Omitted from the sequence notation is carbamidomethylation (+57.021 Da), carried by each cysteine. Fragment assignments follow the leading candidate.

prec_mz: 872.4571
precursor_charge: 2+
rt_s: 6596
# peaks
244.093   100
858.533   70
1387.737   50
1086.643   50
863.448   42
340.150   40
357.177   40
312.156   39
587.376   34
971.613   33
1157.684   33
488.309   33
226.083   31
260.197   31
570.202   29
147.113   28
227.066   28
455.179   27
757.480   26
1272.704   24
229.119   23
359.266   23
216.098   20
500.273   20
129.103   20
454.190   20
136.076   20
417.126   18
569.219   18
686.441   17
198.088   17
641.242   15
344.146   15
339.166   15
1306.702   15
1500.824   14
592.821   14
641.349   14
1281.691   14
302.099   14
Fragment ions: y1 +K (147.113); y2 +L (260.197); y3 +V (359.266); y4 +E (488.309); y5 +V (587.376); y6 +V (686.441); y7 +A (757.480); y8 +T (858.533); y9 +I (971.613); y10 +D (1086.643); y11 +A (1157.684); y12 +D (1272.704); y13 +D (1387.737); y14 +I (1500.824); b2 +QD (244.093); b3 +I (357.177); y1-H2O (129.103); b2-H2O (226.083); b2-NH3 (227.066); b3-H2O (339.166); b3-NH3 (340.150); b4-H2O (454.190); b4-NH3 (455.179); b5-H2O (569.219); b5-NH3 (570.202); b6-NH3 (641.242); a2 (216.098); prec-H2O 2+ (863.448); int(DI) (229.119); int(DDA) (302.099); int(DID) (344.146); int(DDAD) (417.126)
Leading candidate: QDIDDADITAVVEVLK, 0.99
Calculated mass: 1742.8938 Da | Matched intensity: 87% | Source protein: DegT/DnrJ/EryC1/StrS aminotransferase (Pden_3557, A1B7Y3) | Position in protein: 7-22 | Protein's organism: Paracoccus denitrificans | Observed mass: 1742.900 Da | Order not shown by the fragments: Q1-D2

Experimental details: Organism: Paracoccus denitrificans PD1222. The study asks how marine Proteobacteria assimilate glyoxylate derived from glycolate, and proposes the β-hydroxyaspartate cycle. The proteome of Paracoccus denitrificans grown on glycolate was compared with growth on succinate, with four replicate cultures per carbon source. Sample details: strain: PD1222; material: cells; time: mid-exponential phase; extract: SDS lysate, tryptic peptides (SP3). The protein sample was treated with trypsin for digestion. Analysis was carried out on Q Exactive.